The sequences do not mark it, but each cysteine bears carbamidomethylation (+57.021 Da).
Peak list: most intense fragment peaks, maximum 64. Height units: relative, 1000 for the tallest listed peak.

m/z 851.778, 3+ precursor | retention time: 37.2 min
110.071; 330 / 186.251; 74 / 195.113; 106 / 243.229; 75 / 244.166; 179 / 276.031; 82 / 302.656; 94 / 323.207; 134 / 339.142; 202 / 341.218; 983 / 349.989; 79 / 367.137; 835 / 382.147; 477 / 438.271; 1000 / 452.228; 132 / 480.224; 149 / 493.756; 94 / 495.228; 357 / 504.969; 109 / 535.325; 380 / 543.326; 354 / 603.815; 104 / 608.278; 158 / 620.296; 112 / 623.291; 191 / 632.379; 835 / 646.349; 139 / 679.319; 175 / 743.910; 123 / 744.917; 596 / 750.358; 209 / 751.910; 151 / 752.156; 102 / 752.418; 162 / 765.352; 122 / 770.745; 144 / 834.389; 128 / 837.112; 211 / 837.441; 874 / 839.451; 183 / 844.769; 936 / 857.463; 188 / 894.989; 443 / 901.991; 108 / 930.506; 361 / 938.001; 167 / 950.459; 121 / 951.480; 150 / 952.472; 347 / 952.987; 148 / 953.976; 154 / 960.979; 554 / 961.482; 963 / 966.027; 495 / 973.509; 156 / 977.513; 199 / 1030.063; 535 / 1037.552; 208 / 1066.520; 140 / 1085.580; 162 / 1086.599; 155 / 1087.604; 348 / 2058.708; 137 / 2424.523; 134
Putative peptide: [Carbamyl]-GGSHLQAAAQTPPRPGPPSAPPPPPK [good, 90%]
Chemical formula: C113H177N35O33
Calculated monoisotopic mass: 2552.3248 Da
Intensity explained: 50%
Cleavages seen: 11 of 25
Marked peaks:
244.166: y2+
341.218: y3+
438.271: y4+
535.325: y5+
632.379: y6+
744.917: y15++
894.989: y18++
930.506: y19++
966.027: y20++
1030.063: y21++
1086.599: y22++
382.147: b4+
495.228: b5+
623.291: b6+
765.352: b8+
961.482: b20++
323.207: y3-H2O+
952.472: b20-H2O++
952.987: b20-NH3++
195.113: internal-PP
110.071: Imm-H

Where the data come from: The sample was obtained from Homo sapiens. Fragmentation by HCD.